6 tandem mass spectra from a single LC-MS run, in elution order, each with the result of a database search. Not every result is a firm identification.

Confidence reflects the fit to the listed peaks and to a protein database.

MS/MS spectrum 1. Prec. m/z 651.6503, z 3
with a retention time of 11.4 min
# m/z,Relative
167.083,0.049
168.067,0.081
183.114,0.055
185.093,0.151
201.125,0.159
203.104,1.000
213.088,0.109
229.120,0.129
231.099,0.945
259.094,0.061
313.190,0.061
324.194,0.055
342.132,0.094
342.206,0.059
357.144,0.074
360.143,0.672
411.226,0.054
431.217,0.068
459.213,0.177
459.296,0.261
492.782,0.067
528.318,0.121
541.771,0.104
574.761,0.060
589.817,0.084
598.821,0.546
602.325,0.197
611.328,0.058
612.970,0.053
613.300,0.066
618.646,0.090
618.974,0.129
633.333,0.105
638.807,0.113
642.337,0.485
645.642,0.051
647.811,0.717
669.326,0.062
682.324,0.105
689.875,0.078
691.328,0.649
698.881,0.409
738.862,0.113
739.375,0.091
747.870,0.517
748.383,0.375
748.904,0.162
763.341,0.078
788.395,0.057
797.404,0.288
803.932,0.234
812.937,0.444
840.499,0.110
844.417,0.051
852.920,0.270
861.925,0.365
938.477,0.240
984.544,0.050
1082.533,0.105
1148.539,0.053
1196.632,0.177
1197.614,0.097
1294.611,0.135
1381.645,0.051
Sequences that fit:
1) TEEVLSPDGSPSKS(ph)PSKK [strong]
Calculated monoisotopic mass: 1951.9140 Da | Error: +7.7 ppm | Matched intensity: 82%
Identified fragments: {"203.104": "a2", "231.099": "b2", "647.811": "y12^2", "360.143": "b3", "691.328": "y13^2", "598.821": "y12-H3PO4^2", "747.870": "y14^2", "642.337": "y13-H3PO4^2", "812.937": "y16-H3PO4^2", "698.881": "y14-H3PO4^2", "861.925": "y16^2", "797.404": "y15^2", "852.920": "y16-H2O^2", "459.296": "y4", "938.477": "y8", "459.213": "b4", "1196.632": "y12-H3PO4", "201.125": "internal LS", "185.093": "internal SP", "1294.611": "y12", "229.120": "internal EV", "528.318": "y5-H3PO4", "638.807": "y12-H2O^2", "738.862": "y14-H2O^2", "840.499": "y8-H3PO4", "213.088": "b2-H2O", "1082.533": "y10", "682.324": "y13-H2O^2", "541.771": "y10^2", "342.132": "b3-H2O", "357.144": "internal SPDG", "431.217": "a4", "492.782": "y10-H3PO4^2", "313.190": "internal PSK", "259.094": "internal EE", "342.206": "internal EVL", "788.395": "y15-H2O^2", "183.114": "internal LS-H2O", "324.194": "internal EVL-H2O", "645.642": "parent-H2O^3", "1381.645": "y13", "167.083": "internal SP-H2O"}

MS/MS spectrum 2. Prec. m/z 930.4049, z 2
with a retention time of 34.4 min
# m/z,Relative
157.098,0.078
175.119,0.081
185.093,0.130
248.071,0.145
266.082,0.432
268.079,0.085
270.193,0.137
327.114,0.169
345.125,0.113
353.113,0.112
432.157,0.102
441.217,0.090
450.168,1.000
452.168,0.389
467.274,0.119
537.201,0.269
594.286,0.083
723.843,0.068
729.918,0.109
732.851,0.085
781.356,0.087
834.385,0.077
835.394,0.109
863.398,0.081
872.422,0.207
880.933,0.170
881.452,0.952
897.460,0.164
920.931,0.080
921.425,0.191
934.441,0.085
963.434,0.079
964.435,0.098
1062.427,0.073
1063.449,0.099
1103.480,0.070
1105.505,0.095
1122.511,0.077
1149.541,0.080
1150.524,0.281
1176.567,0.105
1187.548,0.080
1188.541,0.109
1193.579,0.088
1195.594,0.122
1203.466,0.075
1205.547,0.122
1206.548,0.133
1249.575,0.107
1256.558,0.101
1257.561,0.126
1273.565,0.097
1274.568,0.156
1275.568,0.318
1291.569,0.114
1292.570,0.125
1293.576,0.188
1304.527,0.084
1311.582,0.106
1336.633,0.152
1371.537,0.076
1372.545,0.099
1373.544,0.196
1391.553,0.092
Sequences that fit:
1) S(ph)LDGASVSENHEIYMK [strong]
Calculated monoisotopic mass: 1858.7808 Da | Error: +7.7 ppm | Matched intensity: 10%
Identified fragments: {"1150.524": "y9", "1336.633": "y11", "1249.575": "y10", "441.217": "y3", "781.356": "y14-H2O^2", "934.441": "y7", "732.851": "y13^2", "723.843": "y13-H2O^2"}

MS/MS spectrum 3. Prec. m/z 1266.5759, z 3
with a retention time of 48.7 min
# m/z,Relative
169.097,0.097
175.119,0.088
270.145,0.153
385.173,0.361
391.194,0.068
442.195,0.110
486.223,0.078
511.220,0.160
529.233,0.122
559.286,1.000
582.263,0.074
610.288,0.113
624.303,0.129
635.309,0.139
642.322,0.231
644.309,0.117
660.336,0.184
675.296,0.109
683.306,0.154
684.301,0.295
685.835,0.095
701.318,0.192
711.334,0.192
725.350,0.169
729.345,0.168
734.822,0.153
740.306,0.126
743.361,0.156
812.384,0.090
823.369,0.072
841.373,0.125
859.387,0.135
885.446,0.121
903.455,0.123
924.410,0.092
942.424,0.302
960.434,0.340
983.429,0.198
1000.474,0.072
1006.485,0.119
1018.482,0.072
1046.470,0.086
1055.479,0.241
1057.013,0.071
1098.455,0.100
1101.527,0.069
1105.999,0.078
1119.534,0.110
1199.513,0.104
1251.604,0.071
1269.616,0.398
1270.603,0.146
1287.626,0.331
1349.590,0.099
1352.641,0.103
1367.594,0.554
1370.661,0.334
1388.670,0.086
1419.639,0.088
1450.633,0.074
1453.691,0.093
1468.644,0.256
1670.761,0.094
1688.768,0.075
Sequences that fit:
1) SATPATDGSATPATDGSVTPATDGSITPATDGSVT(ph)PATDR [moderate]
2) SATPATDGSATPATDGSVTPATDGSITPATDGS(ph)VTPATDR [very weak]
The doubt is over which residue is modified.
Identified fragments for the leading candidate: {"559.286": "y5", "1367.594": "y13", "1269.616": "y13-H3PO4", "385.173": "internal PATD", "960.434": "b11", "1370.661": "y14-H3PO4", "942.424": "b11-H2O", "684.301": "y13^2", "1468.644": "y14", "1055.479": "y21^2", "642.322": "y6-H3PO4", "983.429": "y9", "701.318": "b8", "683.306": "b8-H2O", "270.145": "internal ATP", "734.822": "y14^2", "635.309": "y13-H3PO4^2", "859.387": "b10", "740.306": "y6", "841.373": "b10-H2O", "529.233": "internal PATDGS", "885.446": "y9-H3PO4", "1006.485": "y21-H3PO4^2", "442.195": "internal PATDG", "675.296": "y13-H2O^2", "1199.513": "y11", "1098.455": "y10", "1349.590": "y13-H2O", "169.097": "internal PA", "685.835": "y14-H3PO4^2", "1670.761": "b19-H2O", "1419.639": "y29^2", "175.119": "y1", "1046.470": "y21-H2O^2", "1105.999": "y22^2", "1688.768": "b19", "1450.633": "y14-H2O", "1000.474": "y10-H3PO4", "1057.013": "y22-H3PO4^2", "1101.527": "y11-H3PO4", "391.194": "y3"}

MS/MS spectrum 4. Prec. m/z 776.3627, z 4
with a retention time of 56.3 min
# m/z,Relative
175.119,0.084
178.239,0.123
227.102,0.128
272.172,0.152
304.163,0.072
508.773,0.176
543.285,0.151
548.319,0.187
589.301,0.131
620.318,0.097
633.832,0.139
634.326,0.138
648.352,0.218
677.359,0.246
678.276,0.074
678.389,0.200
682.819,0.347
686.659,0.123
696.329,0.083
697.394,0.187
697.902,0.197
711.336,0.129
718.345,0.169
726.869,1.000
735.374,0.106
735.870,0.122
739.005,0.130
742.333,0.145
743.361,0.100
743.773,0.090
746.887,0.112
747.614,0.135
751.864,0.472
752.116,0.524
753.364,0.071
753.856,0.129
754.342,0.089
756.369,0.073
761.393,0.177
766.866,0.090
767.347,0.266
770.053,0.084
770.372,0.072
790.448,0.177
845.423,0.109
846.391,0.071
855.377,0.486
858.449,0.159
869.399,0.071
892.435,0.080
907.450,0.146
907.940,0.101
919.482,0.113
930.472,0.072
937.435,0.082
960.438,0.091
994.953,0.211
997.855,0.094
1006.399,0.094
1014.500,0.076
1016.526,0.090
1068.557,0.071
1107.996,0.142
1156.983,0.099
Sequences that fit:
1) ALQSHSSPEC(cam)KEEPEPLS(ph)PELEYIPR [strong]
Calculated monoisotopic mass: 3101.4053 Da | Error: +5.3 ppm | Matched intensity: 42%
Identified fragments: {"752.116": "parent-H3PO4^4 iso1", "855.377": "b15^2", "751.864": "parent-H3PO4^4", "677.359": "y5", "648.352": "y11-H3PO4^2", "994.953": "b18-H3PO4^2", "548.319": "y4", "761.393": "y13-H3PO4^2", "790.448": "y6", "508.773": "y8^2", "272.172": "y2", "543.285": "y9-H3PO4^2", "742.333": "b13^2", "1107.996": "b20-H3PO4^2", "711.336": "b7", "919.482": "y7", "1156.983": "b20^2", "960.438": "b17^2", "1016.526": "y8", "175.119": "y1", "937.435": "b9", "753.364": "y12-NH3^2"}

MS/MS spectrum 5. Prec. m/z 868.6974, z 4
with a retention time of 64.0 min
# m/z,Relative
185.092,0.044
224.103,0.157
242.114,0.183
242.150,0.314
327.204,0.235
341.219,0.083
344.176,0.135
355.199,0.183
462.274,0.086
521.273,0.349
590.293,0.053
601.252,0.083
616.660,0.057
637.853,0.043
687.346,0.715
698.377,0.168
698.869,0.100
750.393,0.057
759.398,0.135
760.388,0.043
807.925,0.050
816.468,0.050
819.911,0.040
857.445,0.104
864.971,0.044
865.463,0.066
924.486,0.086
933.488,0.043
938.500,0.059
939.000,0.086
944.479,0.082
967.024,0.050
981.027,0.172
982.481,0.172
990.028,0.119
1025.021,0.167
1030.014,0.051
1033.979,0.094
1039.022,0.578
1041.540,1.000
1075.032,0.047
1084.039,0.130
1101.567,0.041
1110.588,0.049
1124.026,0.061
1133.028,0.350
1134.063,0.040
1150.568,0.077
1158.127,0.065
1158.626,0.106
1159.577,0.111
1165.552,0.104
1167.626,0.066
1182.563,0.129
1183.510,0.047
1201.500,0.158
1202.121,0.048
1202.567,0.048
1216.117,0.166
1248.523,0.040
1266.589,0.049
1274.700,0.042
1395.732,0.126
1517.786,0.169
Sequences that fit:
1) RLNNLSPASHLASSS(ph)PPPGLPSGLPSGLPSGSPSR [weak]
2) RLNNLSPASHLAS(ph)SSPPPGLPSGLPSGLPSGSPSR [very weak]
3) RLNNLSPASHLASS(ph)SPPPGLPSGLPSGLPSGSPSR [very weak]
4) RLNNLS(ph)PASHLASSSPPPGLPSGLPSGLPSGSPSR [very weak]
The doubt is over which residue is modified.
Identified fragments for the leading candidate: {"1041.540": "y11", "687.346": "y7", "1039.022": "b20^2", "521.273": "y11^2", "242.114": "internal PSG", "355.199": "internal GLPS", "982.481": "b19^2", "1517.786": "b15-H3PO4", "698.377": "y15^2", "1216.117": "b24^2", "224.103": "internal PSG-H2O", "759.398": "b15-H3PO4^2", "344.176": "y7^2", "1395.732": "y15", "990.028": "b20-H3PO4^2", "1159.577": "b23^2", "857.445": "y9", "462.274": "internal PPPGL", "944.479": "y10", "1150.568": "b23-H2O^2", "590.293": "y6", "1030.014": "b20-H2O^2", "807.925": "b16-H3PO4^2", "1110.588": "b23-H3PO4^2", "185.092": "internal SP", "933.488": "b19-H3PO4^2", "637.853": "b12^2", "1274.700": "b12"}

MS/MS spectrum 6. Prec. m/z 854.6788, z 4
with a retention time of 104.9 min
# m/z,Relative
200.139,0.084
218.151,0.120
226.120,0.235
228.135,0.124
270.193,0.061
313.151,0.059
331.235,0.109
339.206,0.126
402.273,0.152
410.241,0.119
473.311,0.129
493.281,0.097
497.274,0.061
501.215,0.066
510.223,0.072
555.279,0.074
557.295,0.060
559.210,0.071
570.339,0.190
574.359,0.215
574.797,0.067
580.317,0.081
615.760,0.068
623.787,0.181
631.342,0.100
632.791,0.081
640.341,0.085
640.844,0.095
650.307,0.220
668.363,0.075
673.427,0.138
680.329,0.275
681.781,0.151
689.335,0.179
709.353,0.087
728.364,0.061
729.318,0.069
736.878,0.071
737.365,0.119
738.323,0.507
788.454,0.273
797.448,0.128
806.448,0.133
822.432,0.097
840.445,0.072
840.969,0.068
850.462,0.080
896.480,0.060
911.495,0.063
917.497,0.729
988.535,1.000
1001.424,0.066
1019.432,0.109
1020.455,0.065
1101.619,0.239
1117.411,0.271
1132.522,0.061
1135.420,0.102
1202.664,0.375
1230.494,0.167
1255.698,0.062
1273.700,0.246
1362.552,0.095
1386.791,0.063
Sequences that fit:
1) RLSNVSS(ph)S(ph)GSINLLESPQLATLAEDVTAALAK [very weak]
2) RLSNVS(ph)SS(ph)GSINLLESPQLATLAEDVTAALAK [very weak]
3) RLSNVS(ph)S(ph)SGSINLLESPQLATLAEDVTAALAK [very weak]
4) RLS(ph)NVS(ph)SSGSINLLESPQLATLAEDVTAALAK [very weak]
The doubt is over which residue is modified.
Identified fragments for the leading candidate: {"988.535": "y10", "917.497": "y9", "738.323": "b13^2", "1202.664": "y12", "788.454": "y8", "1117.411": "b10-H2O", "1273.700": "y13", "1101.619": "y11", "226.120": "internal PQ", "574.359": "y6", "570.339": "b5", "689.335": "b13-H3PO4^2", "1230.494": "b11-H2O", "402.273": "y4", "681.781": "b12^2", "673.427": "y7", "806.448": "y16^2", "473.311": "y5", "797.448": "y16-H2O^2", "339.206": "internal PQL", "228.135": "internal IN", "218.151": "y2", "410.241": "internal PQLA", "331.235": "y3", "1135.420": "b10", "1362.552": "b12", "640.341": "b6-NH3", "200.139": "y2-H2O", "632.791": "b12-H3PO4^2", "559.210": "b10-H2O^2", "729.318": "b13-H2O^2", "840.969": "y17-H2O^2", "1386.791": "y14", "1255.698": "y13-H2O", "270.193": "b2", "313.151": "internal SPQ"}

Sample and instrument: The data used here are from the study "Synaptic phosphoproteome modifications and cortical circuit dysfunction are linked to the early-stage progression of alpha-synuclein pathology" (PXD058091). Taxon: Mus musculus. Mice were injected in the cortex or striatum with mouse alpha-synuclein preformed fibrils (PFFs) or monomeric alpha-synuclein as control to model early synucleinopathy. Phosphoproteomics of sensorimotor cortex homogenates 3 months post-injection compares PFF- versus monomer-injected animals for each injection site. Recorded for this sample: strain: C57; material: sensorimotor cortex homogenate; treatment: alpha-synuclein preformed fibrils; time: 3 months post-injection; extract: phosphopeptide enrichment (PolyMAC). Peptides were generated by digestion with trypsin. Peptides were fragmented with HCD and the spectra were recorded on Orbitrap Fusion Lumos.